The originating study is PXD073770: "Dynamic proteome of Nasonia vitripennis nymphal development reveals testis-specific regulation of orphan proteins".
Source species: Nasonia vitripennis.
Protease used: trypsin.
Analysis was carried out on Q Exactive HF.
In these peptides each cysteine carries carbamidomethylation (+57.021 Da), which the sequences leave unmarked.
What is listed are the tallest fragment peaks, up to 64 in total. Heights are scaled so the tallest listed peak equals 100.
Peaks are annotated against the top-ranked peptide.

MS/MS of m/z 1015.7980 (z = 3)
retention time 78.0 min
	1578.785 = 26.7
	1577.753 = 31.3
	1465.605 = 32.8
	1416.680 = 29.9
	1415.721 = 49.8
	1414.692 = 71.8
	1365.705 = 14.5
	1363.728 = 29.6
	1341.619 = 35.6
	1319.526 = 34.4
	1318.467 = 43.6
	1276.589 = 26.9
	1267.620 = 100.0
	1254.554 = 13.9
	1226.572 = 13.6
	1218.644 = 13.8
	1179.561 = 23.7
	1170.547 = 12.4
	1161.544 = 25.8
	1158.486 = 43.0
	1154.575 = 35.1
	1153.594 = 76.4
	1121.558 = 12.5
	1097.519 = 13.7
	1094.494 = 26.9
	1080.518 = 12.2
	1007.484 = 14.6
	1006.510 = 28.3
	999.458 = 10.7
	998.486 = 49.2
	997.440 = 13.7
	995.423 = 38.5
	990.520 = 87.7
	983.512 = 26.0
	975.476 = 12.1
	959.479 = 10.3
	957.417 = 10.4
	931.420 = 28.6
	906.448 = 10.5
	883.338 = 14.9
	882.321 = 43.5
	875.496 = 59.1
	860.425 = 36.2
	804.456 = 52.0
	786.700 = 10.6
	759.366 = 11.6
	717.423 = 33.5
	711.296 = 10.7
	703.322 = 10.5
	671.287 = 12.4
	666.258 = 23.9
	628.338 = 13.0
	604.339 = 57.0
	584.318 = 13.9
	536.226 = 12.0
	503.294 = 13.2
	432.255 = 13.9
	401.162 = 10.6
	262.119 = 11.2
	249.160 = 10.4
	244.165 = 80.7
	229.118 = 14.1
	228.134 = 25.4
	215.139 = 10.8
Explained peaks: [(432.26, "y4"), (503.29, "y5"), (604.34, "y6"), (717.42, "y7"), (804.46, "y8"), (875.50, "y9"), (990.52, "y10"), (1153.59, "y11"), (1267.62, "y12"), (1414.69, "y13"), (1577.75, "y14"), (584.32, "b6"), (860.43, "b8")]
Call: VGGNKQFEM[Oxidation]M[Oxidation]ADQYFNYDASITASLGR (confidence 99%)
Mods: oxidation on M9 and oxidation on M10
Elemental formula: C131H197N35O45S2
Theoretical neutral mass: 3044.3644 Da
Intensity explained: 36%
Cleavages seen: 13 of 26
Neutral mass: 3044.372 Da
Order taken from the database: V1-Q6, F7-E8, M9-Q13, S24-R27